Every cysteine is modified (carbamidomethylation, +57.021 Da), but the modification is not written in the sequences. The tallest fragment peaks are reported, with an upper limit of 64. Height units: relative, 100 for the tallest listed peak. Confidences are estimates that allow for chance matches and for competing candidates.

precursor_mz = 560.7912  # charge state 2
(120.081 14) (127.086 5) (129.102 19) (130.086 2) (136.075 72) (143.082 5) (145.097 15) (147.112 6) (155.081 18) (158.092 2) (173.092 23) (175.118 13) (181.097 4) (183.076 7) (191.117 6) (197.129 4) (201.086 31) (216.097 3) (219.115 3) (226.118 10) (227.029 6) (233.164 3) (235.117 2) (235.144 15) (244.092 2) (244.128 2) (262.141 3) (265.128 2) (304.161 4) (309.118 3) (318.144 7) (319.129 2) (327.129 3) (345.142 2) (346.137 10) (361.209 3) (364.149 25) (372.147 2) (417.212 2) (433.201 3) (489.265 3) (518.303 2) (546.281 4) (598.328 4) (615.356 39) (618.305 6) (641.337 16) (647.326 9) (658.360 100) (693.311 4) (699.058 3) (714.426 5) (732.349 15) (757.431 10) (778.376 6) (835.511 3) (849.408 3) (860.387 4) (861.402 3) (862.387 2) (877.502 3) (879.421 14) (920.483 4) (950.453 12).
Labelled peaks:
y1 +R: 175.118
y5: 658.360
y6 +V: 757.431
b2 +EA: 201.086
b3 +Y: 364.149
y1-NH3: 158.092
y5-NH3: 641.337
b2-H2O: 183.076
b3-H2O: 346.137
a2: 173.092
internal-VP: 197.129
Imm-Y: 136.075
Candidate sequences:
* EAYVPSK[Carbamyl]QR: 0.60
* none of these: 0.40

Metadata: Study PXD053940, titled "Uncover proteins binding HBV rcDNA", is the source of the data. The biological source of the sample is Homo sapiens. The sample: strain: HepG2-NTCP-K7; material: cell extract; time: 5 min; extract: streptavidin bead pull-down, urea elution. Digested with trypsin. Fragmentation was carried out by HCD, with Orbitrap Exploris 480 as the instrument.